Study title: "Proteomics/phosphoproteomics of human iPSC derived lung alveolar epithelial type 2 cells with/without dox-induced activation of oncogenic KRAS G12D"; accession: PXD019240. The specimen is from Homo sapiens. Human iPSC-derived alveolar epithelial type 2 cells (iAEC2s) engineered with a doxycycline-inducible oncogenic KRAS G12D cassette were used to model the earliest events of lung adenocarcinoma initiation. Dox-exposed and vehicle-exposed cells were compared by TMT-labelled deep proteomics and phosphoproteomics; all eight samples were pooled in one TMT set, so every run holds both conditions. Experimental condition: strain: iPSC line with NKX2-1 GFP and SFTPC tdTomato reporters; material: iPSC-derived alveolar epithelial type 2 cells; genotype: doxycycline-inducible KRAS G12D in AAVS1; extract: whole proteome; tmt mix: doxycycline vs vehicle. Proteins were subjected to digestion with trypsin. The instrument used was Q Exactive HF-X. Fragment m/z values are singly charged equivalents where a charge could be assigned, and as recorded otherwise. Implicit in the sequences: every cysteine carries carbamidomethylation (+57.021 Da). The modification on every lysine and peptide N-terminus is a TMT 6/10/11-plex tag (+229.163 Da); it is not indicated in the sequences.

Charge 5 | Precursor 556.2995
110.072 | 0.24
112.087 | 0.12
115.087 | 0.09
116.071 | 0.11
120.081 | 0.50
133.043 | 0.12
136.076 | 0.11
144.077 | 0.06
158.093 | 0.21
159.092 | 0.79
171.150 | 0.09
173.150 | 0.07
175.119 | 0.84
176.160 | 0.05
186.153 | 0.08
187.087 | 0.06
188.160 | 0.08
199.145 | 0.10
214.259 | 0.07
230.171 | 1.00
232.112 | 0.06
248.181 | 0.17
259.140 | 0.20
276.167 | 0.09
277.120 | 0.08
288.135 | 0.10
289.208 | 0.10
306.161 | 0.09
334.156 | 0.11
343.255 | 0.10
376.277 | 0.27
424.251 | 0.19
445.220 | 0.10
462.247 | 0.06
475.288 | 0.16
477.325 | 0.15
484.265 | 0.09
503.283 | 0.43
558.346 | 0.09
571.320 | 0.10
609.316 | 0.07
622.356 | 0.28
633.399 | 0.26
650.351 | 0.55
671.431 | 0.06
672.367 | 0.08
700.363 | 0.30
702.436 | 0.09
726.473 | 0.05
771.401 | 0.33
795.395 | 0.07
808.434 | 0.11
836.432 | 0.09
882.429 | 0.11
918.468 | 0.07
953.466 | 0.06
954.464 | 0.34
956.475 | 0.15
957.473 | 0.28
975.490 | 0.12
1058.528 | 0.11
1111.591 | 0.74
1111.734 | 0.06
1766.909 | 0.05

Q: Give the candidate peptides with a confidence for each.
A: GHFEAFGTLTDCVVVVNPQTK - secure

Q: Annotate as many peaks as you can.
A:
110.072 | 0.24 H immonium
112.087 | 0.12 unknown
115.087 | 0.09 unknown
116.071 | 0.11 unknown
120.081 | 0.50 F immonium
133.043 | 0.12 C(cam) immonium
136.076 | 0.11 unknown
144.077 | 0.06 unknown
158.093 | 0.21 unknown
159.092 | 0.79 unknown
171.150 | 0.09 unknown
173.150 | 0.07 unknown
175.119 | 0.84 unknown
176.160 | 0.05 unknown
186.153 | 0.08 unknown
187.087 | 0.06 unknown
188.160 | 0.08 unknown
199.145 | 0.10 unknown
214.259 | 0.07 unknown
230.171 | 1.00 whole tag
232.112 | 0.06 unknown
248.181 | 0.17 unknown
259.140 | 0.20 unknown
276.167 | 0.09 unknown
277.120 | 0.08 unknown
288.135 | 0.10 unknown
289.208 | 0.10 unknown
306.161 | 0.09 unknown
334.156 | 0.11 unknown
343.255 | 0.10 unknown
376.277 | 0.27 y1
424.251 | 0.19 b2
445.220 | 0.10 unknown
462.247 | 0.06 unknown
475.288 | 0.16 unknown
477.325 | 0.15 y2
484.265 | 0.09 unknown
503.283 | 0.43 unknown
558.346 | 0.09 unknown
571.320 | 0.10 b3
609.316 | 0.07 unknown
622.356 | 0.28 unknown
633.399 | 0.26 unknown
650.351 | 0.55 unknown
671.431 | 0.06 unknown
672.367 | 0.08 a4
700.363 | 0.30 b4
702.436 | 0.09 y4
726.473 | 0.05 unknown
771.401 | 0.33 b5
795.395 | 0.07 unknown
808.434 | 0.11 unknown
836.432 | 0.09 unknown
882.429 | 0.11 b14^2
918.468 | 0.07 b6
953.466 | 0.06 unknown
954.464 | 0.34 unknown
956.475 | 0.15 unknown
957.473 | 0.28 b7-18
975.490 | 0.12 b7
1058.528 | 0.11 b8-18
1111.591 | 0.74 unknown
1111.734 | 0.06 unknown
1766.909 | 0.05 unknown

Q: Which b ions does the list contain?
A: b2, b3, b4, b5, b6, b7 and b14.

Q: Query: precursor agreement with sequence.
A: Since the calculated m/z is 556.2998, the error works out to -0.5 ppm.